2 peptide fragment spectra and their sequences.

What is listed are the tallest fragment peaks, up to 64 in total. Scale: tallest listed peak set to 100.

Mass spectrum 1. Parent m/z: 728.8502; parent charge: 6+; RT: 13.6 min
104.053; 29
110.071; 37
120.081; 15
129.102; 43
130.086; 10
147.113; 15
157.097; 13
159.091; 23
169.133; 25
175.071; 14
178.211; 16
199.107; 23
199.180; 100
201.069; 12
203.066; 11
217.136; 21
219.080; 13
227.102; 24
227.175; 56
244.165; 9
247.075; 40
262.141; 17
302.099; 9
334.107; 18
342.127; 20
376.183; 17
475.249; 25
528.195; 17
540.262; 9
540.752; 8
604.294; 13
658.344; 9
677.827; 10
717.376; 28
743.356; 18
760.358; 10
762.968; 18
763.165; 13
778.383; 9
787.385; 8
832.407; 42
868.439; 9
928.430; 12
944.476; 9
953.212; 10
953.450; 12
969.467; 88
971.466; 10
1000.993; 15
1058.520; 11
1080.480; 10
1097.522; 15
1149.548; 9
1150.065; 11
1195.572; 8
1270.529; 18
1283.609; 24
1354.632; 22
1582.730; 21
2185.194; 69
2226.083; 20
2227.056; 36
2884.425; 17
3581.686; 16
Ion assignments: {"y1": 147.113, "y2": 262.141, "y3": 376.183, "y4": 475.249, "y5": 604.294, "y6": 717.376, "y7": 832.407, "y8": 969.467, "y9": 1097.522, "y10": 1283.609, "y11": 1354.632, "y11++": 677.827, "y16++": 1000.993, "y18": 2227.056, "y19++": 1149.548, "y24": 2884.425, "b2": 227.175, "y1-H2O": 129.102, "y1-NH3": 130.086, "y9-NH3": 1080.480, "y9-H2O++": 540.262, "y9-NH3++": 540.752, "y15-NH3++": 928.430, "a2": 199.180, "int(DS-CO)": 175.071, "int(PE-CO)": 199.107, "int(DS)": 203.066, "int(MD-CO)": 219.080, "int(PE)": 227.102, "int(MD)": 247.075, "int(DAD)": 302.099, "int(MDS)": 334.107, "int(PED)": 342.127, "int(PEDAD)": 528.195, "immonium M": 104.053, "immonium H": 110.071, "immonium F": 120.081, "immonium W": 159.091}
Interpretation: ILMDSPEDADLFHSEEIKAPEKEEFLAWQHDLEVNDK
Confidence: 90%
Backbone bonds with an ion: 16 of 36
Measured neutral mass: 4367.058 Da
Order not fixed by the main ion series: M3-H13, S14-K18, P20-E21, K22-L26

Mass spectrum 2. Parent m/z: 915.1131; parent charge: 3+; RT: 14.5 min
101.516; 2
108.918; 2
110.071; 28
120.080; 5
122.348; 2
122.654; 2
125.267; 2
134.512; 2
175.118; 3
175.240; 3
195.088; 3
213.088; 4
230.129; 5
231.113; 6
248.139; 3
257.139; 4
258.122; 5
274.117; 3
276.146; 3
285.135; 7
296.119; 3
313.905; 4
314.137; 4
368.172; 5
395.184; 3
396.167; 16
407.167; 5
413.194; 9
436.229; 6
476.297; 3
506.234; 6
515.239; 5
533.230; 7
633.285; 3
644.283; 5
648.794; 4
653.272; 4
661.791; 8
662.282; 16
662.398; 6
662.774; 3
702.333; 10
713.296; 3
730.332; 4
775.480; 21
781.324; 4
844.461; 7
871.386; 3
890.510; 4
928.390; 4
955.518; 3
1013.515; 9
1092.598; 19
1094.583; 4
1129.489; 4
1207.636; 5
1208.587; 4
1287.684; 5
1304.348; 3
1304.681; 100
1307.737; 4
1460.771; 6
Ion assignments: {"y1": 175.118, "y3": 436.229, "y5": 662.398, "y6": 775.480, "y7": 890.510, "y9": 1092.598, "y10": 1207.636, "y11": 1304.681, "y13": 1460.771, "b3": 413.194, "b2-H2O": 258.122, "b3-H2O": 395.184, "b3-NH3": 396.167, "b5-NH3": 644.283, "b6-H2O": 730.332, "b11-H2O++": 661.791, "b11-NH3++": 662.282, "a2": 248.139, "int(HG)": 195.088, "int(PD)": 213.088, "int(FH-CO)": 257.139, "int(SW)": 274.117, "int(FH)": 285.135, "int(PDHG)": 407.167, "int(PDHGV)": 506.234, "immonium H": 110.071, "immonium F": 120.080}
Interpretation: QFHFTSWPDHGVPDTTDLLINFR
Confidence: 90%
Backbone bonds with an ion: 10 of 22
Measured neutral mass: 2742.317 Da
Order not fixed by the main ion series: Q1-H3, F4-H10, G11-V12, N21-F22

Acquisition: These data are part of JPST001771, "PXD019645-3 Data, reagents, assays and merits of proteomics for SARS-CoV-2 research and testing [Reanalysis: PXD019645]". Digested with trypsin. Mass spectrometer used: Orbitrap Fusion Lumos.